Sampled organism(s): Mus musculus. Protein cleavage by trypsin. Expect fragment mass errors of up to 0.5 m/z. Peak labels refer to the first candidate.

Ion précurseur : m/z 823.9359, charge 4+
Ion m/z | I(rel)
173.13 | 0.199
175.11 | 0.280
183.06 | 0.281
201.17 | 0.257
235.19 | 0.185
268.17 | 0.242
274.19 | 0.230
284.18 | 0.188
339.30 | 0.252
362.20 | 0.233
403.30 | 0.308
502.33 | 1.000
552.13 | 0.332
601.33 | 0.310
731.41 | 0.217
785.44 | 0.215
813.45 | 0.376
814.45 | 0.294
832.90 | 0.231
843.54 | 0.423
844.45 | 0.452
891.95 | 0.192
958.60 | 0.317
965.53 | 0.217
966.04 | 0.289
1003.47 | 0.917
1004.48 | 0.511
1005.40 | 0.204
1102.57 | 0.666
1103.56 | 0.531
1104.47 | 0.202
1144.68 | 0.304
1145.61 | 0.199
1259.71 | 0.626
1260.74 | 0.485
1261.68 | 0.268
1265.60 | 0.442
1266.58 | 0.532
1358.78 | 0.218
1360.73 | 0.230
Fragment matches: {"362.20": "y3", "731.41": "y7", "844.45": "y8", "958.60": "y9", "1144.68": "y11", "1259.71": "y12", "1358.78": "y13", "813.45": "y16^2", "891.95": "y18^2", "965.53": "y19^2", "1003.47": "b8", "502.33": "b8^2", "1102.57": "b9", "552.13": "b9^2", "1265.60": "b10", "1004.48": "b8 isotope", "1103.56": "b9 isotope", "1260.74": "y12 isotope"}
Putative IDs:
* NPREDYLDVYVFGVGPLVDSVNINALASKK (prob. 99%)
Elemental formula: C149H234N38O46
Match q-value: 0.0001
Observed mass: 3291.714 Da